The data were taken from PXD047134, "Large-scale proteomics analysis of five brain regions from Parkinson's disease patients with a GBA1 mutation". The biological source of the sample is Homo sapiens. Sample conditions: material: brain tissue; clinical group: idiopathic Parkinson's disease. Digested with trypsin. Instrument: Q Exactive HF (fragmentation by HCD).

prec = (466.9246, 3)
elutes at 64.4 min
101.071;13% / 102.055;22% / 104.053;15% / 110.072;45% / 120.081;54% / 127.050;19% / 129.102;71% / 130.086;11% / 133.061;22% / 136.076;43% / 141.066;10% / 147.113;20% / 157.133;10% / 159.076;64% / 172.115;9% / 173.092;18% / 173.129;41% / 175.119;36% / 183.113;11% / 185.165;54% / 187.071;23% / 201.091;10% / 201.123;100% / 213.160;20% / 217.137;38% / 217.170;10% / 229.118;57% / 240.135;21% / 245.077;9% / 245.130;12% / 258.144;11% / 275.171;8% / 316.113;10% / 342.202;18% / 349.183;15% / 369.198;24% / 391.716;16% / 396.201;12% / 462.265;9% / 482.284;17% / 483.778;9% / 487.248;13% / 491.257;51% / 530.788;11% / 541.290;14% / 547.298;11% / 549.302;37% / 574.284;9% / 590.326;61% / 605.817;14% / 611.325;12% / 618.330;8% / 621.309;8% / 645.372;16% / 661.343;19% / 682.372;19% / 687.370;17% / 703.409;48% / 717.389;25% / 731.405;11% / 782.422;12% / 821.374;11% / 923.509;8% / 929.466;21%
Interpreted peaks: 175.119 -> y1+ +R, 349.183 -> y3+ +SS, 462.265 -> y4+ +L, 549.302 -> y5+ +S, 717.389 -> y7+ +PA, 929.466 -> y9+ +PD, 213.160 -> b2+ +VL, 342.202 -> b3+ +E, 682.372 -> b6+ +KPD, 275.171 -> b5-H2O++, 185.165 -> a2+, 102.055 -> imm. E
Best match: VLEKPDPASLSSR, 0.99
Modified residues: none
Molecular formula: C60H103N17O21
Calculated monoisotopic mass: 1397.7514 Da
Matched intensity: 19%
Bonds covered: 8 of 12
Protein: Brain-enriched guanylate kinase-associated protein (BEGAIN, Q9BUH8)
Organism: Homo sapiens
Order taken from the database: V1-L2, P5-D6, P7-A8
Likely interfering peptide: GDPAHAGLAELGHR/3 at m/z 467.57, with 369.198 -> y3+, 482.284 -> y4+, 611.325 -> y5+, 923.509 -> y9+